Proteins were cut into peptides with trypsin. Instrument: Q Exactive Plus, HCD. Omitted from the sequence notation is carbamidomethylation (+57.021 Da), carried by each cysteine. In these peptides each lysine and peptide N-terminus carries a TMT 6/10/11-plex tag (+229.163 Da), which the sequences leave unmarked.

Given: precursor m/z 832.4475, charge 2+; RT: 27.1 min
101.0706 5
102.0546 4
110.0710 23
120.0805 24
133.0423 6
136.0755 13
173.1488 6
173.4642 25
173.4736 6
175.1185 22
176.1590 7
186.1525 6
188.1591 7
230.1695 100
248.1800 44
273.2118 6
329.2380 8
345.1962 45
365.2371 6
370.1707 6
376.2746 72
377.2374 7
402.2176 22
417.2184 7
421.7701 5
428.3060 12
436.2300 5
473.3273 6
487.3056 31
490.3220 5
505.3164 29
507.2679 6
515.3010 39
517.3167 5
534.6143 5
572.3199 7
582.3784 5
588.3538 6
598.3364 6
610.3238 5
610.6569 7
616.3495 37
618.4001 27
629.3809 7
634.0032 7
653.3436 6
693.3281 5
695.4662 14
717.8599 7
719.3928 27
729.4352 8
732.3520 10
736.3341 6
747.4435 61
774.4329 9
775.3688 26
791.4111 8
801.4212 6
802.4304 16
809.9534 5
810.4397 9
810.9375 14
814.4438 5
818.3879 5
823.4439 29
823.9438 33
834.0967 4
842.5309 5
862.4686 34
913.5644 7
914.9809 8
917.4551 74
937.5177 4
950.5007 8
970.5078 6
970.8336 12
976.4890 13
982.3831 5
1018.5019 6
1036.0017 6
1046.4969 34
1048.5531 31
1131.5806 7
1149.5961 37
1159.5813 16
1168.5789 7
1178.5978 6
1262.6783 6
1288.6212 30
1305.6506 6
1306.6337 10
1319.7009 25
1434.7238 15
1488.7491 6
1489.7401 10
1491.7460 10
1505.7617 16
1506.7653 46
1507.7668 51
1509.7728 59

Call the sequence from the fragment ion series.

Since the precursor at m/z 832.4475 has charge 2+, its neutral mass is 1662.880 Da.

y ions read from the C-terminal end; the starting point is water plus a proton (19.018):
y1 376.2746: +357.2568 = K(+229.16)
y2 505.3164: +129.0418 = E
y3 618.4001: +113.0837 = L/I
y4 747.4435: +129.0434 = E
y5 862.4686: +115.0251 = D
y6 1048.5531: +186.0845 = W
y7 1149.5961: +101.0430 = T
y8 1262.6783: +113.0822 = L/I
y9 1319.7009: +57.0226 = G
MH+ - last y ion: 344.19 = D with the terminal +229.16

b series, read from the N-terminus, beginning at a proton (1.007):
b1 345.1962: +344.1889 = D with the terminal +229.16
b2 402.2176: +57.0214 = G
b3 515.3010: +113.0834 = L/I
b4 616.3495: +101.0485 = T
b5 802.4304: +186.0809 = W
b6 917.4551: +115.0247 = D
b7 1046.4969: +129.0418 = E
b8 1159.5813: +113.0844 = L/I
b9 1288.6212: +129.0399 = E
From the end of the b ladder to the whole peptide (MH+, less water): 357.26 = K(+229.16)

Sequence matched: DGLTWDELEK (theoretical mass 1662.887 Da). The ladders do not distinguish L from I.

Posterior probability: 0.99
Interpreted peaks: 102.0546 -> immonium E, 230.1695 -> tag ion, 345.1962 -> b(1), 376.2746 -> y(1), 402.2176 -> b(2), 487.3056 -> a(3), 505.3164 -> y(2), 515.3010 -> b(3), 588.3538 -> a(4), 598.3364 -> b(4)-H2O, 616.3495 -> b(4), 618.4001 -> y(3), 729.4352 -> y(4)-H2O, 747.4435 -> y(4), 774.4329 -> a(5), 802.4304 -> b(5), 823.4439 -> parent-H2O++, 823.9438 -> parent-H2O++ M+1, 862.4686 -> y(5), 917.4551 -> b(6), 1018.5019 -> a(7), 1046.4969 -> b(7), 1048.5531 -> y(6), 1131.5806 -> y(7)-H2O, 1149.5961 -> y(7), 1159.5813 -> b(8), 1262.6783 -> y(8), 1288.6212 -> b(9), 1319.7009 -> y(9)